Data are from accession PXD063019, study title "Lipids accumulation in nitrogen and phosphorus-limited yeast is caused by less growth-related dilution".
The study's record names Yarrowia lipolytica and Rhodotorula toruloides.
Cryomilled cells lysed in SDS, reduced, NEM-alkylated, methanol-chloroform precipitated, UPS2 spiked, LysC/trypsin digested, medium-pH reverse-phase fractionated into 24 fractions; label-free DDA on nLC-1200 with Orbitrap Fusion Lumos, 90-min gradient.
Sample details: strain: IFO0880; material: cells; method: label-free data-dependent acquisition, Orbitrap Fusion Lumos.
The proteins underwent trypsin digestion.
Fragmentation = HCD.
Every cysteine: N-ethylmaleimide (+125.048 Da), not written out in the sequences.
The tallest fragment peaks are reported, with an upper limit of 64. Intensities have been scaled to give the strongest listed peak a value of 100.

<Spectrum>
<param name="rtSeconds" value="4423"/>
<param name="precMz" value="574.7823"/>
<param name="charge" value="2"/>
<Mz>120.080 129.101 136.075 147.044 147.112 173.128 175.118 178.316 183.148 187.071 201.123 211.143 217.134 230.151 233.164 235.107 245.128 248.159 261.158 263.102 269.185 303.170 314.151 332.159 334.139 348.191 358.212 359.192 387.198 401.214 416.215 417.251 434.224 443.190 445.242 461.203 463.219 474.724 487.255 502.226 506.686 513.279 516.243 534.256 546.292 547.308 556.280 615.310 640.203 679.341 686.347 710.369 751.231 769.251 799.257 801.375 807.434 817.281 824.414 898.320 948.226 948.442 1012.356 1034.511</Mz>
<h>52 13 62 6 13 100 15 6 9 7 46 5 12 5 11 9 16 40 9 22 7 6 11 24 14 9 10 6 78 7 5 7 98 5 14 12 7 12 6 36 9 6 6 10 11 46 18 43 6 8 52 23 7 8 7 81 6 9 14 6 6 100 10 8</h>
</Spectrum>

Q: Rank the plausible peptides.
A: SLFDALDPDR
Confidence in the match: 99%

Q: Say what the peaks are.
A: Imm-F (120.080); a2+ (173.128); y1+ (175.118); internal DA (187.071); b2+ (201.123); internal LF-CO (233.164); internal FD-CO (235.107); internal LF (261.158); internal FD (263.102); internal FDA (334.139); b3+ (348.191); y3+ (387.198); b4+ (463.219); y8++ (474.724); y4+ (502.226); b5-H2O+ (516.243); b5+ (534.256); y5+ (615.310); y6+ (686.347); y7+ (801.375); y8+ (948.442)

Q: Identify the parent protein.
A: RHTO0S29e01332g1_1 (RHTO0S_29e01332g, A0A061BJW2, Rhodotorula toruloides), residues 242 to 251 (not unique: other genes encoding it, 1).

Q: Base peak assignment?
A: Ion: y8+. m/z: 948.442. Corresponds to the last 8 residues (FDALDPDR), charge 1+.

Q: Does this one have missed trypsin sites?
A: Zero.